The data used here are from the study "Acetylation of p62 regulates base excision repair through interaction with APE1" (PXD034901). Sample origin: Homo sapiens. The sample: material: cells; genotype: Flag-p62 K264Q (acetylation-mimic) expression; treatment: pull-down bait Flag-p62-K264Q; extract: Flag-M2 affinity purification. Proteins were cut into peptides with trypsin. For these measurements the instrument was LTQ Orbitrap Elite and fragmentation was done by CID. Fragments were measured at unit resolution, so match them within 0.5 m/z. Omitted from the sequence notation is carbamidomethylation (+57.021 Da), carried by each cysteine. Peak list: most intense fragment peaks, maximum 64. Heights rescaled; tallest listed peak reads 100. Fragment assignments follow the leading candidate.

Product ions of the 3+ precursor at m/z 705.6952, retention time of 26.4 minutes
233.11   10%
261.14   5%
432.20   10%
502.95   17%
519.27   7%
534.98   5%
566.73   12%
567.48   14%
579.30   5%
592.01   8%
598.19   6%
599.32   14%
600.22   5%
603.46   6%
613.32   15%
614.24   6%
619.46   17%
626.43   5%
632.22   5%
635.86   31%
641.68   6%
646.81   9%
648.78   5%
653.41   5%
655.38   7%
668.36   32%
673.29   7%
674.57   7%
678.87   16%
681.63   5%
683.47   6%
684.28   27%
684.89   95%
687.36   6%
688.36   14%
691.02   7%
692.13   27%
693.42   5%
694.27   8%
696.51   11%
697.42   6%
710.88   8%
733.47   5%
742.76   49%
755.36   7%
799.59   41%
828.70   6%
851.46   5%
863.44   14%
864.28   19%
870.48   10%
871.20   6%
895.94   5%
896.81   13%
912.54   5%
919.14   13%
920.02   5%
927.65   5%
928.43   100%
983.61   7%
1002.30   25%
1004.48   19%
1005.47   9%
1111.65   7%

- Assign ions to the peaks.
  a2 at 233.11, b2 at 261.14, y3 at 432.20, y8(2+) at 502.95, b4 at 519.27, y9(2+) at 566.73, y4 at 579.30, b5 at 632.22, b11-NH3(2+) or b11-H2O(2+) at 646.81, b11(2+) at 655.38, y16(3+) at 668.36, y11(2+) at 692.13, b6 at 733.47, y12(2+) at 742.76, y14(2+) at 863.44, y15-H2O(2+) at 919.14, y15(2+) at 928.43, b8 at 983.61, y8 at 1004.48, y8 13C at 1005.47, b9 at 1111.65

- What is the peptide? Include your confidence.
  {"IFEELTLHKPTQVM[Oxidation]PCR": 0.99}

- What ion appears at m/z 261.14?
  For m/z 261.14, the assignment is b2: the first 2 residues (IF), charge 1+.

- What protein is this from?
  Kelch-like ECH-associated protein 1 (KEAP1, Q14145), residues 304 to 320.

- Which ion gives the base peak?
  m/z 928.43 is identified as y15(2+), representing the last 15 residues (EELTLHKPTQVMPCR), charge 2+.